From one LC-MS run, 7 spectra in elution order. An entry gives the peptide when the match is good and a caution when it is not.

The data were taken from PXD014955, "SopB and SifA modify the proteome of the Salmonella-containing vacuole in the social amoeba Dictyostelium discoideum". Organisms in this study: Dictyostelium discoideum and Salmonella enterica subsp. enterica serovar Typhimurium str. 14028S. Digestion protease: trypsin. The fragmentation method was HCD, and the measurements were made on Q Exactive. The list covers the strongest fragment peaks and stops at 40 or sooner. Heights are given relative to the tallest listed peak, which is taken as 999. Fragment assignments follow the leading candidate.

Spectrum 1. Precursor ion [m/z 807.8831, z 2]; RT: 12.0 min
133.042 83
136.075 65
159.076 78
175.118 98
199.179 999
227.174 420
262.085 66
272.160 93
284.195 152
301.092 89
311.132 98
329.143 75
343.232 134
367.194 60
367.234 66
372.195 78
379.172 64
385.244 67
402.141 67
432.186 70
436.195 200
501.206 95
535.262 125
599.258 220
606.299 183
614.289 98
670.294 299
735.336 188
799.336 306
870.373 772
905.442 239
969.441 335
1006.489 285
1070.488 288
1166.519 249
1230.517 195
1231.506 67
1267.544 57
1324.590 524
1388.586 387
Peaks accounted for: y1 175.118, y3 379.172, y4 436.195, y5 599.258, y6 670.294, y7 799.336, y8 870.373, y9 969.441, y10 1070.488, y11 1230.517, y13 1388.586, b2 227.174, b3 284.195, b4 385.244, y4-CH4SO 372.195, y5-CH4SO 535.262, y6-CH4SO 606.299, y7-CH4SO 735.336, y9-CH4SO 905.442, y10-CH4SO 1006.489, y11-CH4SO 1166.519, y13-CH4SO 1324.590, b4-H2O 367.234, a2 199.179, int GT 159.076, int TC[Carbamidomethyl] 262.085, int IGT 272.160, int IGTC[Carbamidomethyl] 432.186, imm(C(cam)) 133.042, imm(Y) 136.075
Likeliest peptide: IIGTC[Carbamidomethyl]TVAQ[Deamidated]AYGGM[Oxidation]R [99%]
Cleavages seen: 12 of 14
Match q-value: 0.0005
Precursor neutral mass: 1613.752 Da
Order not fixed by the main ion series: G13-M14

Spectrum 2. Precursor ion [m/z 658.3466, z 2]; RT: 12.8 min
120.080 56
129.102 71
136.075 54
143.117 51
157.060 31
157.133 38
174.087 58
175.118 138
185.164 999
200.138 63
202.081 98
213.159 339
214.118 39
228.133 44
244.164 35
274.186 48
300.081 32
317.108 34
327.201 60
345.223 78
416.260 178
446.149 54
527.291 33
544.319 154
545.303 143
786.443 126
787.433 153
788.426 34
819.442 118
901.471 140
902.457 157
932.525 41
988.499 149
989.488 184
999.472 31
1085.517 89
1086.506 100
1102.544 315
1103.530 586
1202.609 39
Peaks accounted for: y1 175.118, y2 274.186, y3 345.223, y4 416.260, y5 545.303, y7 787.433, y8 902.457, y9 989.488, y10 1103.530, y11 1202.609, b2 213.159, b3 327.201, y10-H2O 1085.517, y10-NH3 1086.506, a2 185.164, int NS-CO 174.087, int NS 202.081, int VN 214.118, int NSD 317.108, int NSDE 446.149
Likeliest peptide: LVNSDEIQ[Deamidated]AAVR [80%] or LVN[Deamidated]SDEIQAAVR [5%]
Positional isomers that this scan does not fully resolve.
Precursor neutral mass: 1314.679 Da

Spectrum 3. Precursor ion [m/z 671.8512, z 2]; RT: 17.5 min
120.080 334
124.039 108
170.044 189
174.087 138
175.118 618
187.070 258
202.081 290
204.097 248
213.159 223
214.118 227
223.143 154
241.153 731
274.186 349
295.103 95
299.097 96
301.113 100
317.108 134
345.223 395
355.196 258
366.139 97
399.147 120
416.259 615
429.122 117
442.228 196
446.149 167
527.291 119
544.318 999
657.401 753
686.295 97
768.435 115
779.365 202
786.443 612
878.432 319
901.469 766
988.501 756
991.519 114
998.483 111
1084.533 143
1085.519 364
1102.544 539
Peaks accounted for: y1 175.118, y2 274.186, y3 345.223, y4 416.259, y5 544.318, y6 657.401, y7 786.443, y8 901.469, y9 988.501, y10 1102.544, b2 241.153, b3 355.196, b4 442.228, b6 686.295, b9 998.483, y5-NH3 527.291, y7-H2O 768.435, y10-H2O 1084.533, y10-NH3 1085.519, b2-H2O 223.143, a2 213.159, int NS-CO 174.087, int NS 202.081, int VN 214.118, int NSD-H2O 299.097, int NSD 317.108, int NSDE 446.149
Likeliest peptide: [Formyl]-LVNSDEIQAAVR [85%]
Cleavages seen: 10 of 11
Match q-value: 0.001
Precursor neutral mass: 1341.688 Da
Order not fixed by the main ion series: L1-V2

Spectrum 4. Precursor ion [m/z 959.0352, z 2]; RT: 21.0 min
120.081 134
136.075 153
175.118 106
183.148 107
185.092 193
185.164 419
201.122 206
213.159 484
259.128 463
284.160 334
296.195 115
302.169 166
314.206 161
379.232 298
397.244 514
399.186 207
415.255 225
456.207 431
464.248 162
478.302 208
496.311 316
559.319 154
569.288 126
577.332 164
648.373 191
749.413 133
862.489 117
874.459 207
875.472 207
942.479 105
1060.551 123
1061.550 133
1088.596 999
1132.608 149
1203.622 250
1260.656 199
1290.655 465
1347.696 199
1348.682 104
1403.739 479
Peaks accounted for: y3 464.248, y4 577.332, y5 648.373, y6 749.413, y9 1088.596, y10 1203.622, y11 1290.655, y12 1403.739, b2 213.159, b3 314.206, b4 415.255, y4-H2O 559.319, b3-H2O 296.195, b4-H2O 397.244, b5-H2O 496.311, a2 185.164, int VT 201.122, int VTT-H2O 284.160, int VTT 302.169
Likeliest peptide: LVTTVLSDPELTALW[Dioxidation]VK [85%]
Cleavages seen: 11 of 16
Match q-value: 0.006
Precursor neutral mass: 1916.056 Da
Order not fixed by the main ion series: L1-V2, P9-L11, W15-K17

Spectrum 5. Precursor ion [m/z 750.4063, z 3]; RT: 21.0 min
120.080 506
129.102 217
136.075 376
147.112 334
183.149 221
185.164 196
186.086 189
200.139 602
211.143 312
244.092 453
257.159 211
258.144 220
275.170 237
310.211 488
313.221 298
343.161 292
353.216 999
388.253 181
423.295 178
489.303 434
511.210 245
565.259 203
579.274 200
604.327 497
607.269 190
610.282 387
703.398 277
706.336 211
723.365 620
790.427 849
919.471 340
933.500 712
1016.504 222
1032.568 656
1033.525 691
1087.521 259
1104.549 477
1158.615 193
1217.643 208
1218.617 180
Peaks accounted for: y1 147.112, y2 275.170, y3 388.253, y4 489.303, y5 604.327, y6 703.398, y7 790.427, y8 919.471, y10 1104.549, y11 1217.643, b7 723.365, b9 933.500, b10 1032.568, y1-H2O 129.102, y2-NH3 258.144, y10-NH3 1087.521, b6-NH3 607.269, b7-NH3 706.336, a2 200.139, a3 257.159, int PL-CO 183.149, int AN 186.086, int PL 211.143, int NE 244.092, int VPL 310.211, int PLVI 423.295
Likeliest peptide: INGIN[Ammonia-loss]EVPLVIANESVDTLQK [35%] or IN[Ammonia-loss]GINEVPLVIANESVDTLQK [35%]
Positional isomers that this scan does not fully resolve.
Precursor neutral mass: 2248.197 Da

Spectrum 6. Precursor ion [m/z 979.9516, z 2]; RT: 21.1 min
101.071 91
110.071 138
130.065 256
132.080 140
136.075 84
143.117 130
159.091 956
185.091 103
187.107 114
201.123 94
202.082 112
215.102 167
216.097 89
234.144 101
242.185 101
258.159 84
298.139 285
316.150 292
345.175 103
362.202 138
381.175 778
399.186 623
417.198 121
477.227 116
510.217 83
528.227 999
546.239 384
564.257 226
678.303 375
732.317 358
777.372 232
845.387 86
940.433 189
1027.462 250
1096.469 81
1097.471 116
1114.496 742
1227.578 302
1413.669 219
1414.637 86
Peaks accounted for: y2 234.144, y3 362.202, y4 477.227, y5 564.257, y6 678.303, y7 777.372, y8 940.433, y9 1027.462, y10 1114.496, y11 1227.578, y12 1413.669, b2 215.102, b3 316.150, b4 417.198, b5 546.239, b6 732.317, y3-NH3 345.175, y10-NH3 1097.471, b3-H2O 298.139, b4-H2O 399.186, b5-H2O 528.227, a2 187.107, int VT 201.123, int NS 202.082, int QS 216.097, imm(Q) 101.071, imm(Y) 136.075, imm(W) 159.091
Likeliest peptide: [Formyl]-SVTTEWISSYVNSDQSK [85%]
Cleavages seen: 14 of 16
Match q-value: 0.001
Precursor neutral mass: 1957.889 Da
Order not fixed by the main ion series: S1-V2, S16-K17

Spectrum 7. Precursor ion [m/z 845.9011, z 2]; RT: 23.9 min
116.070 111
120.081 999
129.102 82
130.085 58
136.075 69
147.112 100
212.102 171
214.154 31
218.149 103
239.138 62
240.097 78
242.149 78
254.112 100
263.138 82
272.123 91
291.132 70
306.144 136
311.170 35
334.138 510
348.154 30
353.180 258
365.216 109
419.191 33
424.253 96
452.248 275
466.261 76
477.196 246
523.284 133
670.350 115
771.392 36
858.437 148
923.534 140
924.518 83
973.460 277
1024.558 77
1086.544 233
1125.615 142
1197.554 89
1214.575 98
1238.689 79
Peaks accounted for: y1 147.112, y2 218.149, y3 365.216, y4 466.261, y5 523.284, y6 670.350, y7 771.392, y8 858.437, y9 973.460, y10 1086.544, b3 348.154, b4 477.196, y1-H2O 129.102, y1-NH3 130.085, int QL-CO 214.154, int QL 242.149, int TFG 306.144, imm(F) 120.081
Likeliest peptide: [Acetyl]-SAFEQLDSTFGTFAK [85%]
Cleavages seen: 12 of 14
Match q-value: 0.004
Precursor neutral mass: 1689.788 Da
Order not fixed by the main ion series: S1-F3